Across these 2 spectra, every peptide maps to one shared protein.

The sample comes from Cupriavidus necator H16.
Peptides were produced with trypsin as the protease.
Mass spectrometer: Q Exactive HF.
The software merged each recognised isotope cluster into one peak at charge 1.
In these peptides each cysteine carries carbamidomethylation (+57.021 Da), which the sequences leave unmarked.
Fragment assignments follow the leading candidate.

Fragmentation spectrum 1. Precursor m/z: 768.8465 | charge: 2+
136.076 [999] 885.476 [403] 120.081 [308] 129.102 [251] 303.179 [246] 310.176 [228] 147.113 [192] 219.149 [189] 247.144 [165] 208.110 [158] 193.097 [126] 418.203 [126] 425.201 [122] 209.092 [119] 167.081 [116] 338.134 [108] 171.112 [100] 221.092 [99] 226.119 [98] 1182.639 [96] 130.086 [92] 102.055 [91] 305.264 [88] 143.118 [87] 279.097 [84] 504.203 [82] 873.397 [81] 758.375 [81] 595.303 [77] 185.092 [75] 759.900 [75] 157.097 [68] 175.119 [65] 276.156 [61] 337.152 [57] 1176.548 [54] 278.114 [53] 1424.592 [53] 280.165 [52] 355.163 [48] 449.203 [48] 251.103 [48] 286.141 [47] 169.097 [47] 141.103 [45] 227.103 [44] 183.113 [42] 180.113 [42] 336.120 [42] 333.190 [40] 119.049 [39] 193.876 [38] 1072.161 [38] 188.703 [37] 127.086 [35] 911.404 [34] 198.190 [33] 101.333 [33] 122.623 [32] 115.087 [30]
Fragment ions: {"147.113": "y1 +K", "310.176": "y2 +Y", "425.201": "y3 +D", "595.303": "y5 +GI", "758.375": "y6 +Y", "873.397": "y7 +D", "171.112": "b2 +IG", "449.203": "b4 +YD", "129.102": "y1-H2O", "130.086": "y1-NH3", "143.118": "a2", "286.141": "internal-GID", "336.120": "internal-GYD", "136.076": "Imm-Y"}
Rank 1: IGYDNTDYGIDYK
Assignment confidence: 99%
Alternative assignments: none in contention

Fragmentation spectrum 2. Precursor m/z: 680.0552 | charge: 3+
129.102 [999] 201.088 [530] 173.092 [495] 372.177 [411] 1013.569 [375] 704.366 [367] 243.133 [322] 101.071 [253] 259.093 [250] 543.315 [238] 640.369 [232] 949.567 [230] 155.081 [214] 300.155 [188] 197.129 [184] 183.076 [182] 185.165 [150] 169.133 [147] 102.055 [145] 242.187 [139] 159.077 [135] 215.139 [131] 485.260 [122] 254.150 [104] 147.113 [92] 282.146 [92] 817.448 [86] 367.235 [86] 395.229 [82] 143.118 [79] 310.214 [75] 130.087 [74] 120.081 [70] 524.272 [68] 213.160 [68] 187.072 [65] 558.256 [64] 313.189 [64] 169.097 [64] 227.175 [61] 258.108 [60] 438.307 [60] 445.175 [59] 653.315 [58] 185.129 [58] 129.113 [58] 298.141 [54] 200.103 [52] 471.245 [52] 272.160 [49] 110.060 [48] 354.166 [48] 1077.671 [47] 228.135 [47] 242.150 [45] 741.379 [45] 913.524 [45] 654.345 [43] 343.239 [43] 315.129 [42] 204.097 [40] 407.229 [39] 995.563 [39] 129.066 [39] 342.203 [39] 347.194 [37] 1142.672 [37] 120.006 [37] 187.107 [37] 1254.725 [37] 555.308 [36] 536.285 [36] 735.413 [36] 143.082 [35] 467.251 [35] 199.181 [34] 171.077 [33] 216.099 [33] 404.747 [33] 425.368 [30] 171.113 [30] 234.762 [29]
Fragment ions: {"147.113": "y1 +K", "407.229": "y3 +M(ox)L", "536.285": "y4 +E", "704.366": "y6 +PA", "817.448": "y7 +L", "1013.569": "y9 +PV", "1254.725": "y11 +IK", "201.088": "b2 +EA", "300.155": "b3 +V", "129.102": "y1-H2O", "130.087": "y1-NH3", "242.187": "y2-H2O", "543.315": "y5-CH4SO", "640.369": "y6-CH4SO", "949.567": "y9-CH4SO", "995.563": "y9-H2O", "1077.671": "y10-CH4SO", "183.076": "b2-H2O", "282.146": "b3-H2O", "395.229": "b4-H2O", "524.272": "b5-H2O", "653.315": "b6-H2O", "102.055": "a1", "173.092": "a2", "272.160": "a3", "298.141": "internal-PAE", "310.214": "internal-PVL", "342.203": "internal-VIE", "354.166": "internal-IEE-H2O", "372.177": "internal-IEE", "438.307": "internal-IKPV", "445.175": "internal-PAEM(ox)", "471.245": "internal-VIEE", "485.260": "internal-IEEI", "558.256": "internal-PAEM(ox)L"}
Rank 1: EAVIEEIIKPVLPAEM(ox)LK
Assignment confidence: 99%
Alternative assignments: none in contention

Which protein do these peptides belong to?
S-adenosylmethionine synthase (metK, Q0KF39).

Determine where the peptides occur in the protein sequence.
IGYDNTDYGIDYK (77-89), EAVIEEIIKPVLPAEMLK (204-221).

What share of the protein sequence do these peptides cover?
The peptides include 31 of the 387 residues of the protein (8%).